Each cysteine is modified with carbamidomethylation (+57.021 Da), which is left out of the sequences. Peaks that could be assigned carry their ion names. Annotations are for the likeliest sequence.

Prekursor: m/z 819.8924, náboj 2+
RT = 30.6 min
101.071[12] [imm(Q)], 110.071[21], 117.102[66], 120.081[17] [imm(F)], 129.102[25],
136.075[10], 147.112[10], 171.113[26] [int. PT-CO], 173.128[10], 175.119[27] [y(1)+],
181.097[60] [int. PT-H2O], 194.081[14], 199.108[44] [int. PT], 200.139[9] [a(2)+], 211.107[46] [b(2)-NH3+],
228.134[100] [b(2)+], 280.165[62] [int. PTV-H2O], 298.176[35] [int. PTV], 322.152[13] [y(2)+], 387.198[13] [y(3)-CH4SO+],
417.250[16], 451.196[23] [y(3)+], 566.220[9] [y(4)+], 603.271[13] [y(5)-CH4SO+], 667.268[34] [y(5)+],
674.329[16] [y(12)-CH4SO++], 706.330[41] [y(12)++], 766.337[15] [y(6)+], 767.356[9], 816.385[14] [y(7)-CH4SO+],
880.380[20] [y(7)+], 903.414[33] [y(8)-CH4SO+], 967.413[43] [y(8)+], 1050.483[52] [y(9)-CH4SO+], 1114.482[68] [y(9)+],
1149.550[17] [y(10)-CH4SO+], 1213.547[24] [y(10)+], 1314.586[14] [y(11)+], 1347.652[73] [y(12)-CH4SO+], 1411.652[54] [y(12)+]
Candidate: VQPTVFSNVTDEM(ox)R (99%)
Modified residues: oxidation on M13 | Elemental formula: C69H111N19O25S | Calculated mass: 1637.7719 Da | Precursor error: -1.0 ppm | Share of listed intensity explained: 85% | Cleavages seen: 12 of 13 | Source protein: Aldehyde dehydrogenase 1A1 (ALDH1A1, P00352) | Location: 382-395 | Species: Homo sapiens | Precursor neutral mass: 1637.770 Da | Residues the ladder does not order: V1-Q2

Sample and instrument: Sample origin: Homo sapiens. These are HCD spectra.